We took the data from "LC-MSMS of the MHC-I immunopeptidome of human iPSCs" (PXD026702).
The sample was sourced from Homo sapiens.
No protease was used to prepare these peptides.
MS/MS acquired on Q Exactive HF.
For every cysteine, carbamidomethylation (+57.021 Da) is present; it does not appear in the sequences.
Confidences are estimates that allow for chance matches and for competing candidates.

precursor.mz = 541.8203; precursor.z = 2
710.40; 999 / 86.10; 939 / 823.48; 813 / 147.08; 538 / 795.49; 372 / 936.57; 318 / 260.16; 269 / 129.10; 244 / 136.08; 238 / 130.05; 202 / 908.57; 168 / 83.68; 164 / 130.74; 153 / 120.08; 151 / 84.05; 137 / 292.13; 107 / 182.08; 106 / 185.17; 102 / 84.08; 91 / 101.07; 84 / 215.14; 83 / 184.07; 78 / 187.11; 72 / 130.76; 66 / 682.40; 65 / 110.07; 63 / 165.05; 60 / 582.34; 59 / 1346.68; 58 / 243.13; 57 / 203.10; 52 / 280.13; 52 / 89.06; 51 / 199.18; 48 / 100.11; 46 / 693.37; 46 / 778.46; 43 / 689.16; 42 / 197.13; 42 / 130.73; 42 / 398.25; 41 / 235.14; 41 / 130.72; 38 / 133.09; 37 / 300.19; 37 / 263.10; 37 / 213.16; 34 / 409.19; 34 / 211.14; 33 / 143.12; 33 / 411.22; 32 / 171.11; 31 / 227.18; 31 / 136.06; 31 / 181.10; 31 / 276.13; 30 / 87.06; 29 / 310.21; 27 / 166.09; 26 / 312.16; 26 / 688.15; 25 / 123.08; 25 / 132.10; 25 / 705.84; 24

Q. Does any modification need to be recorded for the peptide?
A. No reportable modification.

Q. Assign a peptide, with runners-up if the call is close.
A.
* AVRSPAQILQ [99%]

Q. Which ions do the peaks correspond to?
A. 84.05 imm. Q-17, 86.10 imm. L/I, 101.07 imm. Q, 130.05 y1-17, 143.12 a2, 147.08 y1, 171.11 b2, 199.18 int. IL-28, 227.18 int. IL, 243.13 y2-17, 260.16 y2, 582.34 b6, 682.40 a7, 693.37 b7-17, 710.40 b7, 795.49 a8, 823.48 b8, 908.57 a9, 936.57 b9

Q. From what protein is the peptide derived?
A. Kappa-casein (CSN3, P02668, Bos taurus), residues 87 to 96.